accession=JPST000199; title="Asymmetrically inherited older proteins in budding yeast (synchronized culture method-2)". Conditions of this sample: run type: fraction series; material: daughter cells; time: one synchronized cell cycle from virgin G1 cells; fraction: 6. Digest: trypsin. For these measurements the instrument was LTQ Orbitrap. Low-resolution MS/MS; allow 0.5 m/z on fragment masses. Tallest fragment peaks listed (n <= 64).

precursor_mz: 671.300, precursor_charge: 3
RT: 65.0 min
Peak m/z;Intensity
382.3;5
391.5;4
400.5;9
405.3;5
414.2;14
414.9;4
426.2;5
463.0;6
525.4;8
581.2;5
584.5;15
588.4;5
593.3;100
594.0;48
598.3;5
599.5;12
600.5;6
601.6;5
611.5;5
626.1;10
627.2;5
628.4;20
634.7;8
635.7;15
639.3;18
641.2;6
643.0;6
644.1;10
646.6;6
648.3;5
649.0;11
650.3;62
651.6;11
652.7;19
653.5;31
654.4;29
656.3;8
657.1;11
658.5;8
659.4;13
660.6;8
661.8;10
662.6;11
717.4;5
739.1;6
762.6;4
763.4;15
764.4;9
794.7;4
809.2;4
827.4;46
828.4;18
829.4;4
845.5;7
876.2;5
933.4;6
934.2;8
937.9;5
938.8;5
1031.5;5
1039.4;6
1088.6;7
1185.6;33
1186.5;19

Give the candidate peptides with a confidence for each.
HGM[+15.9949]KEEVPGWQEYYDK [secure, 98%]

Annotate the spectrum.
588.4 is y4; 717.4 is y5; 845.5 is y6; 1031.5 is y7; 1088.6 is y8; 1185.6 is y9; 593.3 is y9++; 643.0 is y10++; 937.9 is y15++; 599.5 is b5; 827.4 is b7; 414.2 is b7++; 463.0 is b8++; 648.3 is b11++; 876.2 is b14++; 933.4 is b15++; 581.2 is b5-H2O; 639.3 is b11-H2O++; 600.5 is b5 13C; 828.4 is b7 13C; 1186.5 is y9 13C

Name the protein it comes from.
Elongation factor 2 (EFT1, P32324), residues 826 to 841.